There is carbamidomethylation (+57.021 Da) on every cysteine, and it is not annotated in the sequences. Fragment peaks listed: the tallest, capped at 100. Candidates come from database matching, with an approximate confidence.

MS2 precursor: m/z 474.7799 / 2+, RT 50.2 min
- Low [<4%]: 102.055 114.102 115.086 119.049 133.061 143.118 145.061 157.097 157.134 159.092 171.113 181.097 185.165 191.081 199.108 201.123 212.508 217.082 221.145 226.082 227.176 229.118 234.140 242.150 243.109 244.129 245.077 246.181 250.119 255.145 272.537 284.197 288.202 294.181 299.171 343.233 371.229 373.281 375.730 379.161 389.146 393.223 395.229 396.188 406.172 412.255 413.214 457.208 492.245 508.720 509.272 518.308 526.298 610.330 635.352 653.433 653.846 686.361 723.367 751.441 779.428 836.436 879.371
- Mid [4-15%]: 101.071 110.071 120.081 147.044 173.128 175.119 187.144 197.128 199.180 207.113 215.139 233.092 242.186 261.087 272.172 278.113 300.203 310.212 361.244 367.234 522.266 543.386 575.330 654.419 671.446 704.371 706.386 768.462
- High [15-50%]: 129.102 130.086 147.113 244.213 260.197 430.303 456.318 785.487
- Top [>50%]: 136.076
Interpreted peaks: 136.08 -> imm. Y, 260.20 -> y2, 147.11 -> y1, 129.10 -> y1-H2O, 785.49 -> y7, 130.09 -> y1-NH3, 430.30 -> y4, 543.39 -> y5, 671.45 -> y6, 654.42 -> y6-NH3, 278.11 -> b2, 768.46 -> y7-NH3, 101.07 -> imm. Q, 242.19 -> y2-H2O, 261.09 -> b2-NH3, 199.18 -> int II-CO, 284.20 -> int LGI, 413.21 -> int NQLG, 143.12 -> int LG-CO, 243.11 -> int NQ, 412.26 -> int QLGI, 406.17 -> b3, 250.12 -> a2, 389.15 -> b3-NH3, 299.17 -> int QLG, 242.15 -> int QL, 171.11 -> int LG, 373.28 -> y3, 227.18 -> int II
Putative peptide: YNQLGIIK
Assignment confidence: 99%
Chemical formula: C44H73N11O12
Share of listed intensity explained: 54%
Cleavages seen: 7 of 7
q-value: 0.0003
From protein: Diaphanous protein, homolog 2, putative (EHI_197550, C4LVH1)
Neutral mass: 947.545 Da

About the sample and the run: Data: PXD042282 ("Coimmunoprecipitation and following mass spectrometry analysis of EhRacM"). The origin of the sample is Entamoeba histolytica HM-1:IMSS. Conditions of this sample: strain: HM-1:IMSS; material: trophozoites; genotype: HA-EhRacM overexpression; treatment: DSP crosslinking; medium: BIS medium; extract: anti-HA co-immunoprecipitation eluate. The digesting enzyme was trypsin. The mass spectrometer used for acquisition was Orbitrap Fusion Lumos.